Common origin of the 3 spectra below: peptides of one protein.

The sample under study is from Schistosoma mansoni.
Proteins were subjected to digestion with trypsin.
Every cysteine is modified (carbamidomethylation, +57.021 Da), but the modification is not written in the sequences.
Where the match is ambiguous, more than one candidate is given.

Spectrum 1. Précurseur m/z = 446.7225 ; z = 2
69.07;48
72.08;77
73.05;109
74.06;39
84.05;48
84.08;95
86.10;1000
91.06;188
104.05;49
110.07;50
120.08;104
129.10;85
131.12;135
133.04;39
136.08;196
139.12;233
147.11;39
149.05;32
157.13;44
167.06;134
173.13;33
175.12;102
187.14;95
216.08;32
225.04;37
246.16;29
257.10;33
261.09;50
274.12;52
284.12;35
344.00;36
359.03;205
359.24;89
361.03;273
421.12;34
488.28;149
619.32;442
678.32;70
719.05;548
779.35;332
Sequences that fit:
- ICMEIAR, secure
Marked peaks:
69.07;48 ?
72.08;77 ?
73.05;109 ?
74.06;39 ?
84.05;48 imm(E-18)
84.08;95 ?
86.10;1000 imm(L/I)
91.06;188 ?
104.05;49 imm(M)
110.07;50 ?
120.08;104 ?
129.10;85 ?
131.12;135 ?
133.04;39 imm(C(cam))
136.08;196 ?
139.12;233 ?
147.11;39 ?
149.05;32 ?
157.13;44 ?
167.06;134 ?
173.13;33 ?
175.12;102 y_1
187.14;95 ?
216.08;32 ?
225.04;37 ?
246.16;29 y_2
257.10;33 ?
261.09;50 int. ME
274.12;52 b_2
284.12;35 ?
344.00;36 ?
359.03;205 ?
359.24;89 y_3
361.03;273 ?
421.12;34 int. CME
488.28;149 y_4
619.32;442 y_5
678.32;70 ?
719.05;548 ?
779.35;332 y_6

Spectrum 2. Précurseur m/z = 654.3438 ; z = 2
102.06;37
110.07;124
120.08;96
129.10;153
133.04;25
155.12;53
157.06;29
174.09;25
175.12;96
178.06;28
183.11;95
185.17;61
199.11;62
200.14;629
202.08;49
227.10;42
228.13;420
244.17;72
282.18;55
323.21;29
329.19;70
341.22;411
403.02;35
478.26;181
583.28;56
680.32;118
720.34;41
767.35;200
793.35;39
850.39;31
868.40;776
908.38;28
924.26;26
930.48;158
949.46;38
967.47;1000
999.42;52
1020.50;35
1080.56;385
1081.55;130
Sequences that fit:
- NLIVTSSDTTTR, secure
Marked peaks:
102.06;37 ?
110.07;124 ?
120.08;96 ?
129.10;153 ?
133.04;25 ?
155.12;53 ?
157.06;29 ?
174.09;25 ?
175.12;96 y_1
178.06;28 ?
183.11;95 ?
185.17;61 ?
199.11;62 ?
200.14;629 a_2
202.08;49 ?
227.10;42 ?
228.13;420 b_2
244.17;72 ?
282.18;55 ?
323.21;29 b_3-18
329.19;70 ?
341.22;411 b_3
403.02;35 ?
478.26;181 y_4
583.28;56 ?
680.32;118 y_6
720.34;41 ?
767.35;200 y_7
793.35;39 ?
850.39;31 y_8-18
868.40;776 y_8
908.38;28 ?
924.26;26 ?
930.48;158 ?
949.46;38 y_9-18
967.47;1000 y_9
999.42;52 ?
1020.50;35 ?
1080.56;385 y_10
1081.55;130 ?

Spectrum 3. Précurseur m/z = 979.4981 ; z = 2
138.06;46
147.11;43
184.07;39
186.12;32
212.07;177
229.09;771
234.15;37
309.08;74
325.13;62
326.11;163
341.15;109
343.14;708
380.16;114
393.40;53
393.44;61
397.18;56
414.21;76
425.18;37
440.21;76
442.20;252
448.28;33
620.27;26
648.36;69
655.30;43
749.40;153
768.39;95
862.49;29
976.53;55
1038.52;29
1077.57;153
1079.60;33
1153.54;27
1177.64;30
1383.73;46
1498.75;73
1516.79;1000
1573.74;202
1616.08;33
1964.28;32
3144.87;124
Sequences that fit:
- NNNVPDQVTNITAETLSK, secure
Marked peaks:
138.06;46 ?
147.11;43 y_1
184.07;39 ?
186.12;32 ?
212.07;177 b_2-17
229.09;771 b_2
234.15;37 y_2
309.08;74 ?
325.13;62 b_3-18
326.11;163 b_3-17
341.15;109 int. PDQ
343.14;708 b_3
380.16;114 ?
393.40;53 ?
393.44;61 ?
397.18;56 ?
414.21;76 a_4
425.18;37 b_4-17
440.21;76 int. VPDQ
442.20;252 b_4
448.28;33 y_4
620.27;26 ?
648.36;69 y_6
655.30;43 int. PDQVTN
749.40;153 y_7
768.39;95 ?
862.49;29 y_8
976.53;55 y_9
1038.52;29 ?
1077.57;153 y_10
1079.60;33 ?
1153.54;27 ?
1177.64;30 ?
1383.73;46 ?
1498.75;73 ?
1516.79;1000 y_14
1573.74;202 ?
1616.08;33 ?
1964.28;32 ?
3144.87;124 ?

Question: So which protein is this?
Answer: Vigilin (A0A5K4FAU6).

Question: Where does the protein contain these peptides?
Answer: ICMEIAR (75-81), NLIVTSSDTTTR (986-997), NNNVPDQVTNITAETLSK (1016-1033).

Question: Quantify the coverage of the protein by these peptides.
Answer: 37 of the 1331 residues, or 3%.